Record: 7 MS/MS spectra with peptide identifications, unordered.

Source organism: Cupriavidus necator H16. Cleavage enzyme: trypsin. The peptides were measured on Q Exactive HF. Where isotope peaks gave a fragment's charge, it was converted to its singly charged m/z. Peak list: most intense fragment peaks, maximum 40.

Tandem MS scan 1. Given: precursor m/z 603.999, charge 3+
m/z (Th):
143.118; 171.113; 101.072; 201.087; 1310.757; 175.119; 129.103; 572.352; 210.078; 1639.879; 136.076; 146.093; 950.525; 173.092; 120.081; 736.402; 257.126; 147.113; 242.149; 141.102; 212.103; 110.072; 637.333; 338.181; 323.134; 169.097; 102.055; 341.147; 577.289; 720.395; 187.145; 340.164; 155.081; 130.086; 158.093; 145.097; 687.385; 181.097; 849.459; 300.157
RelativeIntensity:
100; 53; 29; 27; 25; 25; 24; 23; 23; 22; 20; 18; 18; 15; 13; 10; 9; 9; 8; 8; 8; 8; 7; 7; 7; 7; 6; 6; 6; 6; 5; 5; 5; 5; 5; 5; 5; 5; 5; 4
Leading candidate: AVAEEPATVVRDGGVIAR
Confidence in the match: probable, 90%
Lower-ranked matches: none
Molecular formula: C77H132N24O26 | Precursor neutral mass: 1808.975 Da
Fragment matches: 102.055: imm(E) | 141.102: PA-CO internal | 143.118: a2 | 145.097: AT-CO internal | 155.081: AT-H2O internal | 158.093: y1-NH3 | 169.097: PA internal | 171.113: b2 | 173.092: AT internal | 175.119: y1 | 201.087: AE internal | 242.149: b3 | 300.157: VAE internal | 572.352: y6 | 687.385: y7 | 720.395: y14^2 | 1310.757: y13 | 1639.879: y16

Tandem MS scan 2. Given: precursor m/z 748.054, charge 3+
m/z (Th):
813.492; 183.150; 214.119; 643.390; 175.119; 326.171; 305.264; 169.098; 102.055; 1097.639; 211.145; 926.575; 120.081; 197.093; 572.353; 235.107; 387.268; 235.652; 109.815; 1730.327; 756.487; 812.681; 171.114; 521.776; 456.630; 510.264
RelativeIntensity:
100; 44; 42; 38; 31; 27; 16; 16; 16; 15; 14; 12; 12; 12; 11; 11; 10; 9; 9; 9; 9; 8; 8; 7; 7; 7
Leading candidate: VNPIDFENSEGNLGLANAVLR
Confidence in the match: probable, 90%
Lower-ranked matches: none
Molecular formula: C97H156N28O33 | Precursor neutral mass: 2241.140 Da
Fragment matches: 102.055: imm(E) | 120.081: imm(F) | 171.114: LG internal | 175.119: y1 | 183.150: PI-CO internal | 197.093: b2-NH3 | 211.145: PI internal | 214.119: b2 | 326.171: PID internal | 387.268: y3 | 572.353: y5 | 643.390: y6 | 756.487: y7 | 813.492: y8 | 926.575: y9 | 1097.639: y11

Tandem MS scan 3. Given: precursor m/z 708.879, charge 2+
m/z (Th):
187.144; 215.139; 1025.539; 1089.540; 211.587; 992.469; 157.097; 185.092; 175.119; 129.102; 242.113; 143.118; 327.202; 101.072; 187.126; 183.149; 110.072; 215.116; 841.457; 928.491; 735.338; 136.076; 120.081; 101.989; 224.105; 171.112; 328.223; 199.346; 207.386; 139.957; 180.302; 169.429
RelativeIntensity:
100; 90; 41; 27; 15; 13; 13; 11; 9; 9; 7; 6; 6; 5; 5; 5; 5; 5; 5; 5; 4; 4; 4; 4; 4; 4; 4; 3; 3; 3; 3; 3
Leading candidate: TLLPSGLEQM(ox)GVR
Confidence in the match: probable, 90%
Lower-ranked matches: none
Molecular formula: C60H105N17O20S | Precursor neutral mass: 1415.743 Da
Fragment matches: 101.072: imm(Q) | 129.102: GV-CO internal | 143.118: GL-CO internal | 157.097: GV internal | 171.112: GL internal | 175.119: y1 | 185.092: PS internal | 187.144: a2 | 215.139: b2 | 224.105: PSG-H2O internal | 242.113: PSG internal | 328.223: b3 | 735.338: y6 | 841.457: y8-CH4SO | 992.469: y9 | 1025.539: y10-CH4SO | 1089.540: y10

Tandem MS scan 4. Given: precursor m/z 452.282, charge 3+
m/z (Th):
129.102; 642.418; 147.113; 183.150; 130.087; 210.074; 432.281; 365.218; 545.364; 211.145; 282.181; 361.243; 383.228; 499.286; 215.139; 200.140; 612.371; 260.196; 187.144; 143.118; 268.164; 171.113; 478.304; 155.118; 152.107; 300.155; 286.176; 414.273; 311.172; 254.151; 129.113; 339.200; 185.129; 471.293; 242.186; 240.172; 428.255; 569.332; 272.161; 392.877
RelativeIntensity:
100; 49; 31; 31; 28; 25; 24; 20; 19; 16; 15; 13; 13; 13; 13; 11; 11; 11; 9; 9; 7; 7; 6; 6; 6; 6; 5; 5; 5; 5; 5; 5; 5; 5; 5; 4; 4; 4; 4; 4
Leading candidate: AKELGLTPLATIK
Confidence in the match: confident, 99%
Lower-ranked matches: none
Molecular formula: C62H111N15O18 | Precursor neutral mass: 1353.824 Da
Fragment matches: 129.102: y1-H2O | 130.087: y1-NH3 | 147.113: y1 | 200.140: b2 | 242.186: y2-H2O | 254.151: GLT-H2O internal | 260.196: y2 | 268.164: LAT-H2O internal | 272.161: GLT internal | 282.181: PLA internal | 286.176: LAT internal | 300.155: ELG internal | 311.172: b3-H2O | 361.243: y3 | 383.228: TPLA internal | 414.273: y4-H2O | 432.281: y4 | 471.293: a5 | 499.286: b5 | 545.364: y5 | 612.371: b6 | 642.418: y6

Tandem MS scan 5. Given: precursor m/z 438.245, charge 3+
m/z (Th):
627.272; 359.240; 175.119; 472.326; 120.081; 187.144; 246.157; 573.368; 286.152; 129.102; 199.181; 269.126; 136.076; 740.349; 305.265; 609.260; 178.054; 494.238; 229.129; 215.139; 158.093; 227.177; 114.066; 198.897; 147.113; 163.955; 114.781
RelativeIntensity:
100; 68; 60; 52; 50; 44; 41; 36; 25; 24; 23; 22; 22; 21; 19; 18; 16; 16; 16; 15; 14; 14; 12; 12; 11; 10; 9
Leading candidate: ERPEDITLLAR
Confidence in the match: confident, 99%
Lower-ranked matches: none
Molecular formula: C56H97N17O19 | Precursor neutral mass: 1311.713 Da
Fragment matches: 158.093: y1-NH3 | 175.119: y1 | 187.144: IT-CO internal | 199.181: LL-CO internal | 215.139: IT internal | 227.177: LL internal | 229.129: y2-NH3 | 246.157: y2 | 269.126: b2-NH3 | 286.152: b2 | 359.240: y3 | 472.326: y4 | 494.238: b4-H2O | 573.368: y5 | 609.260: b5-H2O | 627.272: b5 | 740.349: b6

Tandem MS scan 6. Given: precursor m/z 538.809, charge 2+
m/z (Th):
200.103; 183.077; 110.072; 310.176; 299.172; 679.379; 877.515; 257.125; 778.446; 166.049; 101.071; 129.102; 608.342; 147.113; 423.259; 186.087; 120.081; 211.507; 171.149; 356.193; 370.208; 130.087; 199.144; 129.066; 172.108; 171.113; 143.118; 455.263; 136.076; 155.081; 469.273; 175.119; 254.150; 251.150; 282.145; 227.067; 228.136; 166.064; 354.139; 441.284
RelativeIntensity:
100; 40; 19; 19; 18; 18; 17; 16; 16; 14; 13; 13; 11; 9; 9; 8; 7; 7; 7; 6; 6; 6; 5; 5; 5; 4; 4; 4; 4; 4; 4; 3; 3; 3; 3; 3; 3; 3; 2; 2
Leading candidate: AQVVAGQIYK
Confidence in the match: confident, 99%
Lower-ranked matches: none
Molecular formula: C49H81N13O14 | Precursor neutral mass: 1075.603 Da
Fragment matches: 101.071: imm(Q) | 129.066: AG internal | 129.102: y1-H2O | 130.087: y1-NH3 | 136.076: imm(Y) | 143.118: VA-CO internal | 147.113: y1 | 171.113: VA internal | 171.149: VV-CO internal | 172.108: a2 | 183.077: b2-NH3 | 186.087: GQ internal | 199.144: VV internal | 200.103: b2 | 228.136: QV internal | 257.125: AGQ internal | 282.145: b3-NH3 | 299.172: b3 | 310.176: y2 | 356.193: VAGQ internal | 370.208: AGQI internal | 423.259: y3 | 441.284: a5 | 469.273: b5 | 608.342: y5 | 679.379: y6 | 778.446: y7 | 877.515: y8

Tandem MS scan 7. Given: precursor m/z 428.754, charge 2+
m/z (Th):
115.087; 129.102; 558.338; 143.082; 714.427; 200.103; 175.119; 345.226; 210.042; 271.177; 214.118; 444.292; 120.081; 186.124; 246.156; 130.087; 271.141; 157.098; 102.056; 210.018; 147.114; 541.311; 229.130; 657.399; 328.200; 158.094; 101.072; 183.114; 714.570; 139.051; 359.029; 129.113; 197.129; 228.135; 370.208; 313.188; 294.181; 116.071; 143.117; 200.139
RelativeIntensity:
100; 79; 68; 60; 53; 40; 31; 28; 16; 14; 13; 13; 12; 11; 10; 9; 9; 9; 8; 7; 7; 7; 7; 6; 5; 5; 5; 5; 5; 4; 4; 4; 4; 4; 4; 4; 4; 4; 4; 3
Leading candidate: AAGVNVVAR
Confidence in the match: confident, 99%
Lower-ranked matches: none
Molecular formula: C36H65N13O11 | Precursor neutral mass: 855.493 Da
Fragment matches: 115.087: a2 | 129.102: GV-CO internal | 129.113: imm(R) | 143.082: b2 | 157.098: GV internal | 158.094: y1-NH3 | 175.119: y1 | 186.124: VN-CO internal | 200.103: b3 | 214.118: VN internal | 228.135: AGV internal | 229.130: y2-NH3 | 246.156: y2 | 271.141: GVN internal | 313.188: VNV internal | 328.200: y3-NH3 | 345.226: y3 | 370.208: GVNV internal | 444.292: y4 | 541.311: y5-NH3 | 558.338: y5 | 657.399: y6 | 714.427: y7